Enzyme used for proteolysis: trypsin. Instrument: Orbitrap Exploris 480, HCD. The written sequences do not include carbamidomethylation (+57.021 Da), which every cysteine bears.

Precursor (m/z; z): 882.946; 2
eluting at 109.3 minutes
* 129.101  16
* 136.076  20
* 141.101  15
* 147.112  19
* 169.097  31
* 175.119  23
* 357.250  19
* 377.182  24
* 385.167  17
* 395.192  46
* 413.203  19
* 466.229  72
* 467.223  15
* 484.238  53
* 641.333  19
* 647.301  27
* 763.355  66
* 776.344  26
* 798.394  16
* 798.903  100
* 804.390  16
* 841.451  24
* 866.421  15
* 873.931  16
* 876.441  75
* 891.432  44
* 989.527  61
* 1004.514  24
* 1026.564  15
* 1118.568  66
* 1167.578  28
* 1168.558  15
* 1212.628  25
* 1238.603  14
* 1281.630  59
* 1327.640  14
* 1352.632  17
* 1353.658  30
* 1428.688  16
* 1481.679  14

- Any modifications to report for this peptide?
  Yes, cyclisation to pyroglutamate on the N-terminus.

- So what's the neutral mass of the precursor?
  A neutral mass of 1763.877 Da follows from (m/z − 1.00728) × 2.

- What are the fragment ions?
  175.119 → y1
763.355 → y6
876.441 → y7
989.527 → y8
1118.568 → y9
1281.630 → y10
413.203 → b4
484.238 → b5
647.301 → b6
776.344 → b7
395.192 → b4-18
466.229 → b5-18
873.931 → p-18^2
136.076 → Imm-Y

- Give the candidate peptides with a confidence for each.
  (-17.03)-QISTAYEILSDEEKR
Chance of being right: 0.90

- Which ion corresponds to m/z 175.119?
  m/z 175.119 is identified as y1, representing the last residue (R), charge 1+.

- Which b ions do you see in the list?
  b4, b5, b6 and b7.

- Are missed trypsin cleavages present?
  No cut occurred after K14, so the count is 1.

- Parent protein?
  Curved DNA-binding protein (pRL90198, Q1M941, Rhizobium johnstonii), residues 48 to 62; number of other genes with the same peptide: 1.